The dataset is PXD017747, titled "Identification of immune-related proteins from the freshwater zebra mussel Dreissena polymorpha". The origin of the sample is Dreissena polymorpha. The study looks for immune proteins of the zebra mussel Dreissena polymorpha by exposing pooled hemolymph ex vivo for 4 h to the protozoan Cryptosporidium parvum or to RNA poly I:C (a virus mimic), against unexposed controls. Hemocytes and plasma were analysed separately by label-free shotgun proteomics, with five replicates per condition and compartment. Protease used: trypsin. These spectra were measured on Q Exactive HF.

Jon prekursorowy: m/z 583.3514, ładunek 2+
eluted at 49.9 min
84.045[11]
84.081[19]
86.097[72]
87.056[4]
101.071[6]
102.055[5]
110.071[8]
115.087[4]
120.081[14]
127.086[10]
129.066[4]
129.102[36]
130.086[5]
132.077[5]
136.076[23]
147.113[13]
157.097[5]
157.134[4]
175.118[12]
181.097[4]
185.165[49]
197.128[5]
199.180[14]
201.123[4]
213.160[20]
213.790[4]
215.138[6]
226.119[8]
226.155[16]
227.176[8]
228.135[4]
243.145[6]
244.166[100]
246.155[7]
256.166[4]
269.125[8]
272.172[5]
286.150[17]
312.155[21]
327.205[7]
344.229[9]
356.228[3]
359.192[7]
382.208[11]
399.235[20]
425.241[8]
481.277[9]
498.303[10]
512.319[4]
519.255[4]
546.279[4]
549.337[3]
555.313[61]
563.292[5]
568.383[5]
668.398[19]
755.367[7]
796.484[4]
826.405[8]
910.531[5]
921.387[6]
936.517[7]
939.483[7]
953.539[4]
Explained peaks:
147.113	y1 +K
244.166	y2 +P
359.192	y3 +D
555.313	y5 +PV
668.398	y6 +I
953.539	y8 +NK[Carbamyl]
213.160	b2 +VL
327.205	b3 +N
498.303	b4 +K[Carbamyl]
129.102	y1-H2O
130.086	y1-NH3
226.155	y2-H2O
936.517	y8-NH3
481.277	b4-NH3
185.165	a2
197.128	int(PV)
228.135	int(LN)
286.150	int(NK[Carbamyl])
312.155	int(PVD)
399.235	int(LNK[Carbamyl])
425.241	int(IPVD)
512.319	int(LNK[Carbamyl]I)
84.081	immonium K-NH3
86.097	immonium L/I
87.056	immonium N
Best hit: VLNK[Carbamyl]IPVDPK
Posterior probability: 90%
Next best: none
Theoretical neutral mass: 1164.6867 Da
Mass error: +1.4 ppm
Bonds covered: 7 of 9
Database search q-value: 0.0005
Protein: Uncharacterized protein (DPMN_145644, A0A9D4J1D9)
Location: 60-69
Organism: Dreissena polymorpha
Observed mass: 1164.688 Da